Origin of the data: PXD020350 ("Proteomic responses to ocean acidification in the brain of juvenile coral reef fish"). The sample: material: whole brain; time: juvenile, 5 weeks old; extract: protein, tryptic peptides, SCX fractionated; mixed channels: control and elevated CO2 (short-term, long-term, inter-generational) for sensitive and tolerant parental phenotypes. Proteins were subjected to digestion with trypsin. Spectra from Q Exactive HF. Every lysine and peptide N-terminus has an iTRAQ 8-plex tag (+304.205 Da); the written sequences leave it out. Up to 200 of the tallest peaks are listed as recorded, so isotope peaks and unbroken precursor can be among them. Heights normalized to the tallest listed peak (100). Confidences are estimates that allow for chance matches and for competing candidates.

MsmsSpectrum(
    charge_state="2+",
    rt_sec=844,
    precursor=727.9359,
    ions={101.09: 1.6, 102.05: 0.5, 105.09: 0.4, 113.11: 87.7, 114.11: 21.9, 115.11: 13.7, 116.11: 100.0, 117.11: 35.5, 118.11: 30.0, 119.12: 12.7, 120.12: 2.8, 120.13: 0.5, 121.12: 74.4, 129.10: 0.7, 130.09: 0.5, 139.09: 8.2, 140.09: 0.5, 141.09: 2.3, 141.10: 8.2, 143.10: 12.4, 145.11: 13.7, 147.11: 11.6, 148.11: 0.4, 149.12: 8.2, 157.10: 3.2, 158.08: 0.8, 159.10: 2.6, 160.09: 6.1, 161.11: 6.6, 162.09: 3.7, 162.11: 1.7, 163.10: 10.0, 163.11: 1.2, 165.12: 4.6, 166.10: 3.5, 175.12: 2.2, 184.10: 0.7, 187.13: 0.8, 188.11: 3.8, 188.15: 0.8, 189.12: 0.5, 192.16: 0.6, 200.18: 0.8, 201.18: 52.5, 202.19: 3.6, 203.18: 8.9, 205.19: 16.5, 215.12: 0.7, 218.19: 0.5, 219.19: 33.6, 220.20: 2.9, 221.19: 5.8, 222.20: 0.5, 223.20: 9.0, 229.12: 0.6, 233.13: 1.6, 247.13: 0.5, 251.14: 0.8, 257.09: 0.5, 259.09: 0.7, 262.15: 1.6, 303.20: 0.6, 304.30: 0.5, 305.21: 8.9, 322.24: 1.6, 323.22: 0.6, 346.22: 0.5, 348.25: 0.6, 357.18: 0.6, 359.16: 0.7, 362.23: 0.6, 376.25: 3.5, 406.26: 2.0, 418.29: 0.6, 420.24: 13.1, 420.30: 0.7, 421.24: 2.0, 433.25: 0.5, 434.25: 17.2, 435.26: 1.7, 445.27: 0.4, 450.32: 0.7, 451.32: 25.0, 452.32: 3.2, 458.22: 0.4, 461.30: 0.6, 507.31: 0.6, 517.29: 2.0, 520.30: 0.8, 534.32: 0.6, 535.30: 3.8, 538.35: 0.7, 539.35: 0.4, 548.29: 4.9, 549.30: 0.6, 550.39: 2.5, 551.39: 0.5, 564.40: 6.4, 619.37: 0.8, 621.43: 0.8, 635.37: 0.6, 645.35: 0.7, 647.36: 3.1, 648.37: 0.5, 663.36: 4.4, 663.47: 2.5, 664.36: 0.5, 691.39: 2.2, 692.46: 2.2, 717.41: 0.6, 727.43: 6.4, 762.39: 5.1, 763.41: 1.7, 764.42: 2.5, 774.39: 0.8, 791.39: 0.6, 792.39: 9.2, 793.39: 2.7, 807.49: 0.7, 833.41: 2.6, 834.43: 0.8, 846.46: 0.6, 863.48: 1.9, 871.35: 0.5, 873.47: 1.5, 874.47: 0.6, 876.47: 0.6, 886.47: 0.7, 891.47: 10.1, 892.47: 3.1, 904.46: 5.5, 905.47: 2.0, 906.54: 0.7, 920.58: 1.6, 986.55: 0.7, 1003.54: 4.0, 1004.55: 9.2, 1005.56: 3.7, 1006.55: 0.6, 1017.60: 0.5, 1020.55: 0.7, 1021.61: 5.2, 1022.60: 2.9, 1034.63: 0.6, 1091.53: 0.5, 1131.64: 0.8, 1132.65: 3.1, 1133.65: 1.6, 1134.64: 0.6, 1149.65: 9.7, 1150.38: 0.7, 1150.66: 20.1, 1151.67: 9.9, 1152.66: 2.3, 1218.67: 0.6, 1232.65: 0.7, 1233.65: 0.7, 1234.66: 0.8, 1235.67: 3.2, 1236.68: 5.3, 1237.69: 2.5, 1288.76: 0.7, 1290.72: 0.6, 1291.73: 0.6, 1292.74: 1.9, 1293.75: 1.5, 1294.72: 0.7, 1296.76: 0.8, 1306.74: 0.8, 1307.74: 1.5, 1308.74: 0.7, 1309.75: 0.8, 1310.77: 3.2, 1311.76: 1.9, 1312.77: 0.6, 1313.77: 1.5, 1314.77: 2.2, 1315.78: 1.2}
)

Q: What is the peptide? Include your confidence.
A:
* ETQEVIK (prob. 99%)

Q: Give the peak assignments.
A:
- 116.11: reporter
- 113.11: reporter
- 121.12: reporter
- 117.11: reporter
- 118.11: reporter
- 451.32: y1
- 114.11: reporter
- 434.25: b1
- 115.11: reporter
- 119.12: reporter
- 891.47: b5
- 1004.55: b6
- 792.39: b4
- 305.21: whole tag
- 564.40: y2
- 1021.61: y6
- 663.36: b3
- 535.30: b2
- 1005.56: b6+i
- 452.32: y1+i
- 892.47: b5+i
- 1022.60: y6+i
- 120.12: reporter
- 793.39: b4+i
- 663.47: y3
- 517.29: b2-18
- 406.26: a1
- 863.48: a5
- 435.26: b1+i
- 920.58: y5
- 873.47: b5-18
- 774.39: b4-18
- 359.16: internal-TQE
- 986.55: b6-18
- 645.35: b3-18
- 874.47: b5-18+i
- 507.31: a2
- 635.37: a3
- 357.18: internal-QEV
- 102.05: imm E
- 664.36: b3+i
- 458.22: internal-TQEV

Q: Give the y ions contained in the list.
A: y1, y2, y3, y5 and y6.

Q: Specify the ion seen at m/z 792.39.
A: Ion b4 is the peak at m/z 792.39: the first 4 residues (ETQE), charge 1+.

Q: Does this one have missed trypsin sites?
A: No, none.

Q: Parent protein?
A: Thimet oligopeptidase (A0A3Q1GJK7), residues 156 to 162.